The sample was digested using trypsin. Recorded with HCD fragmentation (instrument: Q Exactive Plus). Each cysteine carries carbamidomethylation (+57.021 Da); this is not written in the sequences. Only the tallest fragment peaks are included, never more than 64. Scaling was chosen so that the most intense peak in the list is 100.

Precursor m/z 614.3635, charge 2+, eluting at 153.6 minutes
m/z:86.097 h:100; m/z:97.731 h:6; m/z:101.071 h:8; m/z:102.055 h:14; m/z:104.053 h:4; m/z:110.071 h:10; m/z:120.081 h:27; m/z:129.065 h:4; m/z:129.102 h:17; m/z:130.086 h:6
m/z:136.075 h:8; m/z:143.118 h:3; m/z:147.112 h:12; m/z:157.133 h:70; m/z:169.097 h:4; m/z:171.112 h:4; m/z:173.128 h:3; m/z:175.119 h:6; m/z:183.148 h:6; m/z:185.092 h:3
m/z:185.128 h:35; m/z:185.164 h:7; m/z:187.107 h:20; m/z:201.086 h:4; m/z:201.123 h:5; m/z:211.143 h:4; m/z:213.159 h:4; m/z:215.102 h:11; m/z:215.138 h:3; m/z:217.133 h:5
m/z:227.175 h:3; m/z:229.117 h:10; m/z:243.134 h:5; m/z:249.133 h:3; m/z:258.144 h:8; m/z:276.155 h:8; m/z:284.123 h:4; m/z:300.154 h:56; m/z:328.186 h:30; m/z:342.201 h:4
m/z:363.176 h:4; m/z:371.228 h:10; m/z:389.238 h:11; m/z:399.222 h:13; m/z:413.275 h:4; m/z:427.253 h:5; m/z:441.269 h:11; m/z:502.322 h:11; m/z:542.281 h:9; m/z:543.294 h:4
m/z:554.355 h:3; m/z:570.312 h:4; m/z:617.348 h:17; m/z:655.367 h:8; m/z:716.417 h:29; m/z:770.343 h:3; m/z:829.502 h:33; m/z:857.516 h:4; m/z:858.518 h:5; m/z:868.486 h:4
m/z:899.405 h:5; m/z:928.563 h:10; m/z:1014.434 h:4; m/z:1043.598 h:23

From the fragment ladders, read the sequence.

For the precursor at m/z 614.3635 in charge state 2+, the neutral mass is 1226.712 Da.

Start at 19.018 (water plus a proton) and follow the y series from the C-terminus:
y1 147.112: +128.094 = K
y2 276.155: +129.043 = E
y3 389.238: +113.083 = L/I
y4 502.322: +113.084 = L/I
y5 617.348: +115.026 = D
y6 716.417: +99.069 = V
y7 829.502: +113.085 = L/I
y8 928.563: +99.061 = V
y9 1043.598: +115.035 = D
Taking the last y ion from MH+ leaves 184.12 = a mass that would fit A + L/I

b series, reading in from the N-terminus, initial value a proton (1.007):
b2 185.128: +184.121 = a mass that would fit A + L/I
b3 300.154: +115.026 = D
b4 399.222: +99.068 = V

Putting the steps together: [gap 184.121]DVLVDLLEK. This is not a full sequence. Any L could be I.

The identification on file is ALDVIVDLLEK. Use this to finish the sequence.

AL weighs 184.121, for the gap of 184.121.
Its calculated mass is 1226.712 Da, and the precursor gives 1226.712.

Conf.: 99%
Fragment assignments: 86.097 imm. L/I; 102.055 imm. E; 129.102 y1-18; 130.086 y1-17; 147.112 y1; 157.133 a2; 185.128 b2; 185.164 internal-VI-28; 187.107 internal-DV-28; 201.123 internal-LD-28; 213.159 internal-VI; 215.102 internal-DV; 215.138 internal-LE-28; 227.175 internal-LL; 229.117 internal-LD; 243.134 internal-LE; 258.144 y2-18; 276.155 y2; 300.154 b3; 328.186 internal-LDV; 342.201 internal-DLL; 371.228 y3-18; 389.238 y3; 399.222 b4; 427.253 internal-DVIV; 441.269 internal-LDVI; 502.322 y4; 617.348 y5; 716.417 y6; 829.502 y7; 928.563 y8; 1043.598 y9